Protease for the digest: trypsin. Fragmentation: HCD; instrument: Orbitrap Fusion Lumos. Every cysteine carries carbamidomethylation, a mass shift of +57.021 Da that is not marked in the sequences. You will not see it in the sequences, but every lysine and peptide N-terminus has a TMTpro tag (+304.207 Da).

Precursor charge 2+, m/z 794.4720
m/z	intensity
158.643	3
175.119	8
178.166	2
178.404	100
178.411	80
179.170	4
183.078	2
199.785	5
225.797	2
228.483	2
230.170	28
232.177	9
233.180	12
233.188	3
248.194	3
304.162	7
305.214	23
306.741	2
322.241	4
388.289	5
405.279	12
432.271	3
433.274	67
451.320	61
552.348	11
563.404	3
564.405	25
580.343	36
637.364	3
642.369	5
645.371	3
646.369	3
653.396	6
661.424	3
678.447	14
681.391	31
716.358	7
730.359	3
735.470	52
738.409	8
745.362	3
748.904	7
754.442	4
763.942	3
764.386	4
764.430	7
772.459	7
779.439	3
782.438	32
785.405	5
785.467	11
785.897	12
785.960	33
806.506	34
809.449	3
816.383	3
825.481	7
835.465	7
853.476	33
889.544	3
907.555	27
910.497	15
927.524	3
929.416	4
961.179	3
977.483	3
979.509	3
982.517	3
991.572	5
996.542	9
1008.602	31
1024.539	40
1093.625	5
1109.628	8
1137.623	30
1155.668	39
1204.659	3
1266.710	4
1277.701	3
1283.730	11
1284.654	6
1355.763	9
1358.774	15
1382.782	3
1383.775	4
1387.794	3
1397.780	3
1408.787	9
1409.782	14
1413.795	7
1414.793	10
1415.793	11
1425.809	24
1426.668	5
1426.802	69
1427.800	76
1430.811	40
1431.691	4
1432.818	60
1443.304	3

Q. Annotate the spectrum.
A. y1 +K 451.320 | y2 +L 564.405 | y3 +N 678.447 | y4 +G 735.470 | y5 +A 806.506 | y6 +T 907.555 | y7 +T 1008.602 | y8 +F 1155.668 | b1 +Q 433.274 | b2 +F 580.343 | b3 +T 681.391 | b4 +T 782.438 | b5 +A 853.476 | b6 +G 910.497 | b7 +N 1024.539 | b8 +L 1137.623 | y3-NH3 661.424 | y6-H2O 889.544 | y7-NH3 991.572 | b4-H2O 764.430 | b5-H2O 835.465 | a1 405.279 | a2 552.348 | a3 653.396 | a4 754.442 | a5 825.481 | a7 996.542 | a8 1109.628 | p-H2O²⁺ 785.467 | p-NH3²⁺ 785.960 | intact tag 305.214

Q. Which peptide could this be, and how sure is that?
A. QFTTAGNLK [99%]

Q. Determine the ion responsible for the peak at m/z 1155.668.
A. The ion y8 gives the peak at m/z 1155.668; it corresponds to the last 8 residues (FTTAGNLK), charge 1+.

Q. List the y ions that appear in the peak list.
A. y1, y2, y3, y4, y5, y6, y7 and y8.